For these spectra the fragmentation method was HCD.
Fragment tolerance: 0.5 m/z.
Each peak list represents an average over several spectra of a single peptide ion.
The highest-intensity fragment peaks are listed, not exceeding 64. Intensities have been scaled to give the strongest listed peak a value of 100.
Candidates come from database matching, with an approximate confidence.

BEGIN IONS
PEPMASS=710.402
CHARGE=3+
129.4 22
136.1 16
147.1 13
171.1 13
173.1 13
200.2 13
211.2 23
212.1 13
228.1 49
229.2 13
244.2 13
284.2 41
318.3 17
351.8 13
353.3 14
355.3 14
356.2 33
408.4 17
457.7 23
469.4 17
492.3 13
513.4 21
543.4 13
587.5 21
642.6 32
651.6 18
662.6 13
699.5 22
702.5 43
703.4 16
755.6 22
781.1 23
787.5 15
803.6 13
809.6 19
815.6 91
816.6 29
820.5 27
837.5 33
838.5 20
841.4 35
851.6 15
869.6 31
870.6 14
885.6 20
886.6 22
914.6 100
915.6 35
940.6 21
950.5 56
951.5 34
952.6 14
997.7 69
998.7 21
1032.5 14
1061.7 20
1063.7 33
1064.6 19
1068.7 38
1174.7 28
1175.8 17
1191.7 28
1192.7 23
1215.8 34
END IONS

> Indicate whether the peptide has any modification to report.
Modifications to report: none.

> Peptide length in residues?
Number of residues: 19.

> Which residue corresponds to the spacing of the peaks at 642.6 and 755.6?
The gap comes to 113.0. The residue that fits is leucine or isoleucine (L/I), residue mass 113.1.

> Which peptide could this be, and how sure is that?
RIMETALVFAGANLEIRPK (confidence 0.99)

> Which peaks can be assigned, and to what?
- 147.1: y1
- 244.2: y2
- 351.8: b6^2
- 408.4: b7^2
- 513.4: y4 or b4-NH3
- 642.6: y5
- 702.5: b6
- 703.4: b6 isotope
- 755.6: y6
- 787.5: a7
- 815.6: b7
- 816.6: b7 isotope
- 851.6: y7-H2O
- 869.6: y7
- 870.6: y7 isotope
- 886.6: a8
- 914.6: b8
- 915.6: b8 isotope
- 940.6: y8
- 997.7: y9
- 998.7: y9 isotope
- 1061.7: b9
- 1068.7: y10
- 1215.8: y11

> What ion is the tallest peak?
Ion: b8. m/z: 914.6. Corresponds to the first 8 residues (RIMETALV), charge 1+.

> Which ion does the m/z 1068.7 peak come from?
What appears at m/z 1068.7 is y10, namely the last 10 residues (AGANLEIRPK), charge 1+.